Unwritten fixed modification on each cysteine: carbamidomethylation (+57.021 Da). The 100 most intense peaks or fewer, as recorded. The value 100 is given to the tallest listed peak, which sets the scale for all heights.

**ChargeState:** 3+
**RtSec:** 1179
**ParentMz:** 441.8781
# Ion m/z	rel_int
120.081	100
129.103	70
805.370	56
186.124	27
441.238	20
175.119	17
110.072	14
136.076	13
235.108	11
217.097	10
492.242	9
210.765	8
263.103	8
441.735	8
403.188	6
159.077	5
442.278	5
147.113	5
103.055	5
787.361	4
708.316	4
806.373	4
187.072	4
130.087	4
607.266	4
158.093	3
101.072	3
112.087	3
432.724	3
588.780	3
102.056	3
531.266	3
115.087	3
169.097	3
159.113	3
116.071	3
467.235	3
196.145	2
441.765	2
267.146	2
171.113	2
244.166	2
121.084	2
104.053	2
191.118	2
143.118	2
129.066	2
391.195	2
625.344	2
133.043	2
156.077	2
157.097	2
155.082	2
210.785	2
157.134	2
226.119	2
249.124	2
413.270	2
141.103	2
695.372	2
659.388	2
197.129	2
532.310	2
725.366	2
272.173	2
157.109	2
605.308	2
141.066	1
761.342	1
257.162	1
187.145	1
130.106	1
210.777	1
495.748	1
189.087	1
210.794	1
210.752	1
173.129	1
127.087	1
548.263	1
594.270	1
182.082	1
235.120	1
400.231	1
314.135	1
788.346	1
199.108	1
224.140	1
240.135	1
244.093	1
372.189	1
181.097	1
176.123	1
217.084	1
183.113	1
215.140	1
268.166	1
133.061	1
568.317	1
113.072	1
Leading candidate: FDAGKPTDTSER, near certain
Mods: none; Elemental formula: C55H86N16O22; Calculated mass: 1322.6103 Da; Precursor error: +1.7 ppm; Explained intensity: 55%; Cleavages seen: 10 of 11; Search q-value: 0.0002; Precursor neutral mass: 1322.612 Da; Residues the ladder does not order: S10-E11
Peak identities: 175.12 y1; 391.20 y3; 492.24 y4; 607.27 y5; 708.32 y6; 805.37 y7; 403.19 y7²⁺; 467.24 y8²⁺; 495.75 y9²⁺; 531.27 y10²⁺; 588.78 y11²⁺; 263.10 b2; 157.11 y1-H2O; 158.09 y1-NH3; 787.36 y7-H2O; 788.35 y7-NH3; 235.11 a2; 101.07 int(AG-CO); 129.07 int(AG); 159.08 int(DA-CO); 171.11 int(PT-CO); 181.10 int(PT-H2O); 186.12 int(GK); 187.07 int(DA); 189.09 int(TS); 199.11 int(PT); 217.08 int(TD); 244.09 int(DAG); 257.16 int(AGK); 314.14 int(PTD); 372.19 int(DAGK); 102.06 E immonium; 112.09 R-NH3 immonium; 120.08 F immonium; 121.08 F immonium 13C; 176.12 y1 13C; 806.37 y7 13C

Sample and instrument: Organism(s): Macrostomum lignano. Recorded for this sample: strain: DV1; material: tail tissue; extract: deglycosylated. Protease for the digest: trypsin. MS2 spectra: HCD, acquired on Q Exactive.